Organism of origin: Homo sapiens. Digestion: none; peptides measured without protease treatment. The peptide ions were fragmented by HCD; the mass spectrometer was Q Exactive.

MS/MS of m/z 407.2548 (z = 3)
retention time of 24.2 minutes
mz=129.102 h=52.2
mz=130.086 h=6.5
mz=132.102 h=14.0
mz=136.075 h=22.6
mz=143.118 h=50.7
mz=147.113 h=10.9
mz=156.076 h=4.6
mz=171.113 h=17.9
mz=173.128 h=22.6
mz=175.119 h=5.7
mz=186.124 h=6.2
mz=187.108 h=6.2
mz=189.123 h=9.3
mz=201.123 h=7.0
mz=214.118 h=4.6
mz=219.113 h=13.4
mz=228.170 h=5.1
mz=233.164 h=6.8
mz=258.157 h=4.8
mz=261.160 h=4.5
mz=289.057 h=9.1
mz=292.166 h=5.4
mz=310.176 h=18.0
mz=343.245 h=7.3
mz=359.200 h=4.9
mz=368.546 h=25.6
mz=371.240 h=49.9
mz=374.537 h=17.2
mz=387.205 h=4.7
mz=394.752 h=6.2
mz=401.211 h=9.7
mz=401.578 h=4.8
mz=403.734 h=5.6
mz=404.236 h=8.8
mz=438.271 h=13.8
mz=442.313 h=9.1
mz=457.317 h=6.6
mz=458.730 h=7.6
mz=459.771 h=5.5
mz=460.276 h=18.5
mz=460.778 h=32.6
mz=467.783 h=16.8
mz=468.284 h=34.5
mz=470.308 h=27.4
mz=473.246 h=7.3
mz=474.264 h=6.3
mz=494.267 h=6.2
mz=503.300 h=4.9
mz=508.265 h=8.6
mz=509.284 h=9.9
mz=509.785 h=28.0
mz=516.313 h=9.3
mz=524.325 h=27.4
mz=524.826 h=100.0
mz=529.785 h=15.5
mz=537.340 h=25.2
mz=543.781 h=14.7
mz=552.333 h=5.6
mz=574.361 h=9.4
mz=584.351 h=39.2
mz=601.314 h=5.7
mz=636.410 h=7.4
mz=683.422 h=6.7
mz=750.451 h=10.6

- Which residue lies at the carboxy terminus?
  The residue is lysine (K).

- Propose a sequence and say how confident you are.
  RTLVNVVKYK
Chance of being right: 0.99
Alternatives: none close

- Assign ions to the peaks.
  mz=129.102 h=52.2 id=y(1)-H2O
mz=130.086 h=6.5 id=y(1)-NH3
mz=132.102 h=14.0 id=unknown
mz=136.075 h=22.6 id=Y immonium
mz=143.118 h=50.7 id=unknown
mz=147.113 h=10.9 id=y(1)
mz=156.076 h=4.6 id=unknown
mz=171.113 h=17.9 id=unknown
mz=173.128 h=22.6 id=unknown
mz=175.119 h=5.7 id=unknown
mz=186.124 h=6.2 id=b(3)(2+)
mz=187.108 h=6.2 id=unknown
mz=189.123 h=9.3 id=unknown
mz=201.123 h=7.0 id=unknown
mz=214.118 h=4.6 id=unknown
mz=219.113 h=13.4 id=unknown
mz=228.170 h=5.1 id=unknown
mz=233.164 h=6.8 id=unknown
mz=258.157 h=4.8 id=b(2)
mz=261.160 h=4.5 id=unknown
mz=289.057 h=9.1 id=unknown
mz=292.166 h=5.4 id=y(2)-H2O
mz=310.176 h=18.0 id=y(2)
mz=343.245 h=7.3 id=a(3)
mz=359.200 h=4.9 id=unknown
mz=368.546 h=25.6 id=unknown
mz=371.240 h=49.9 id=b(3)
mz=374.537 h=17.2 id=unknown
mz=387.205 h=4.7 id=unknown
mz=394.752 h=6.2 id=unknown
mz=401.211 h=9.7 id=unknown
mz=401.578 h=4.8 id=precursor-NH3(3+)
mz=403.734 h=5.6 id=unknown
mz=404.236 h=8.8 id=unknown
mz=438.271 h=13.8 id=y(3)
mz=442.313 h=9.1 id=a(4)
mz=457.317 h=6.6 id=unknown
mz=458.730 h=7.6 id=unknown
mz=459.771 h=5.5 id=unknown
mz=460.276 h=18.5 id=unknown
mz=460.778 h=32.6 id=unknown
mz=467.783 h=16.8 id=unknown
mz=468.284 h=34.5 id=unknown
mz=470.308 h=27.4 id=b(4)
mz=473.246 h=7.3 id=unknown
mz=474.264 h=6.3 id=unknown
mz=494.267 h=6.2 id=unknown
mz=503.300 h=4.9 id=unknown
mz=508.265 h=8.6 id=unknown
mz=509.284 h=9.9 id=unknown
mz=509.785 h=28.0 id=unknown
mz=516.313 h=9.3 id=unknown
mz=524.325 h=27.4 id=unknown
mz=524.826 h=100.0 id=unknown
mz=529.785 h=15.5 id=unknown
mz=537.340 h=25.2 id=y(4)
mz=543.781 h=14.7 id=unknown
mz=552.333 h=5.6 id=unknown
mz=574.361 h=9.4 id=unknown
mz=584.351 h=39.2 id=b(5)
mz=601.314 h=5.7 id=unknown
mz=636.410 h=7.4 id=y(5)
mz=683.422 h=6.7 id=b(6)
mz=750.451 h=10.6 id=y(6)